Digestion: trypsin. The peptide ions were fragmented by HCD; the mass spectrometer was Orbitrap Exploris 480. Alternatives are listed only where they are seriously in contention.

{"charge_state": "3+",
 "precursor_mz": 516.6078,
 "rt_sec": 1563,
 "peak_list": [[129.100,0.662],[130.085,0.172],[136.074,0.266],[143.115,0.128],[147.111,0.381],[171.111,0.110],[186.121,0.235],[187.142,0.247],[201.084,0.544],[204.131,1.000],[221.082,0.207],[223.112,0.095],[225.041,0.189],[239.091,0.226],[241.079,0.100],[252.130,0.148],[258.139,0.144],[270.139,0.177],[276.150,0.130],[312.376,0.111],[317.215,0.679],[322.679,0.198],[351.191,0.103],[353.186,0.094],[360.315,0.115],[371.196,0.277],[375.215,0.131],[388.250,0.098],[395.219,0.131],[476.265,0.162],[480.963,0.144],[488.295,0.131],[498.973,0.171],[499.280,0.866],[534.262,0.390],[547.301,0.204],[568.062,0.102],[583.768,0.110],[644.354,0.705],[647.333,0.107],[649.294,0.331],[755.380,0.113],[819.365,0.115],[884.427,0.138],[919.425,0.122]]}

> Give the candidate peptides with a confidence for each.
NKQYIQEPATVEK (99%)

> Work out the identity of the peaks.
129.100 [y1-H2O] | 130.085 [y1-NH3] | 136.074 [imm(Y)] | 147.111 [y1] | 252.130 [internal-PAT-H2O] | 258.139 [y2-H2O] | 270.139 [internal-PAT] | 276.150 [y2] | 322.679 [y6²⁺] | 353.186 [b3-H2O] | 371.196 [b3] | 375.215 [y3] | 476.265 [y4] | 534.262 [b4] | 547.301 [y5] | 644.354 [y6] | 647.333 [b5] | 755.380 [y7-H2O] | 884.427 [y8-NH3]

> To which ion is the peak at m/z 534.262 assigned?
At m/z 534.262: b4, corresponding to the first 4 residues (NKQY), charge 1+.